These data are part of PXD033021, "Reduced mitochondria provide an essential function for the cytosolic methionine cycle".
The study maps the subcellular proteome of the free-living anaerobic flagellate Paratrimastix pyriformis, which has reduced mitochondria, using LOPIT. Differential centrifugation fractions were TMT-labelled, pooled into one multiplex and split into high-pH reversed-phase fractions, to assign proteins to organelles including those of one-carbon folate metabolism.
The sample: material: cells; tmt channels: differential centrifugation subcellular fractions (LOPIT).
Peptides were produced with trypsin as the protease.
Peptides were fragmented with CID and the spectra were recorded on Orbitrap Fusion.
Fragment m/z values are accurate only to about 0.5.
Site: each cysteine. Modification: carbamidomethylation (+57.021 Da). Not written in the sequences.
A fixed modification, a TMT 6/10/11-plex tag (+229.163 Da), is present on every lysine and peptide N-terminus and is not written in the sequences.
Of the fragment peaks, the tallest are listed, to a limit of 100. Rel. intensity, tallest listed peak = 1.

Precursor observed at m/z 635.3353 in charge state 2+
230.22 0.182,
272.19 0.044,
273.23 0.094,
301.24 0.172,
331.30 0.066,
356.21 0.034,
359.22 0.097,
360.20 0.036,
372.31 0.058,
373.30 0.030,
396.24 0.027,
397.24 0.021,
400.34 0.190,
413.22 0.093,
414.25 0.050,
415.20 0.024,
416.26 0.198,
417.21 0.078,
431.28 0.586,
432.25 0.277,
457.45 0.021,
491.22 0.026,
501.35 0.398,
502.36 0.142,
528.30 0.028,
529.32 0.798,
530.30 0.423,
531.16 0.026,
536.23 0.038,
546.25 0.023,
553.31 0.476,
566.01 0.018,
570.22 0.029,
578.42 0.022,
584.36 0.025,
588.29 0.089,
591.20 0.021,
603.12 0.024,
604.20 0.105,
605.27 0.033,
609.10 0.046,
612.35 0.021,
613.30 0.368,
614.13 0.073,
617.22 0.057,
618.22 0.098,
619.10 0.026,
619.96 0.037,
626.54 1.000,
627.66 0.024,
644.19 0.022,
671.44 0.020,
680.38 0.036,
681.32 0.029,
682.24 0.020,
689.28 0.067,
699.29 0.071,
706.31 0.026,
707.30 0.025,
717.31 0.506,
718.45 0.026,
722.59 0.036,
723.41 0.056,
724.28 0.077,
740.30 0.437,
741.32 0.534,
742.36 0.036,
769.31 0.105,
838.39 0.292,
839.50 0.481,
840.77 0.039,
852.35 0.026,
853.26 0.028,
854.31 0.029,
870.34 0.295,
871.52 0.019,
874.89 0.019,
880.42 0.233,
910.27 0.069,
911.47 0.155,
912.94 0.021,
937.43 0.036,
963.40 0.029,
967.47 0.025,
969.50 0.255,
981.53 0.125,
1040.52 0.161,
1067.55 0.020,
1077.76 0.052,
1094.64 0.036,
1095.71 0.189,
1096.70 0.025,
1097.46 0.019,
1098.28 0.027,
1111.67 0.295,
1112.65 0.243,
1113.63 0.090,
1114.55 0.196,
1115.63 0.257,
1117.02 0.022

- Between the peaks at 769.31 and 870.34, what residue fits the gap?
  The separation is 101.03, consistent with threonine (T) at residue mass 101.05.

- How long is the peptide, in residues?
  Residue count: 9.

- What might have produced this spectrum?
  AVTSEYTNR
Confidence: high, 99%

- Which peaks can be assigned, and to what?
  y4 553.31, y6 769.31, y7 870.34, y8 969.50, b1 301.24, b2 400.34, b3 501.35, b4 588.29, b5 717.31, b6 880.42, b7 981.53, b8 1095.71, y2-NH3 272.19, y4-NH3 536.23, a1 273.23, a8 1067.55, parent-H2O(2+) 626.54, b3 isotope 502.36, b5 isotope 718.45, y7 isotope 871.52, b8 isotope 1096.70

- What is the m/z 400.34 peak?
  Peak at m/z 400.34, assigned b2: the first 2 residues (AV), charge 1+.

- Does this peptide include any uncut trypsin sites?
  None were missed.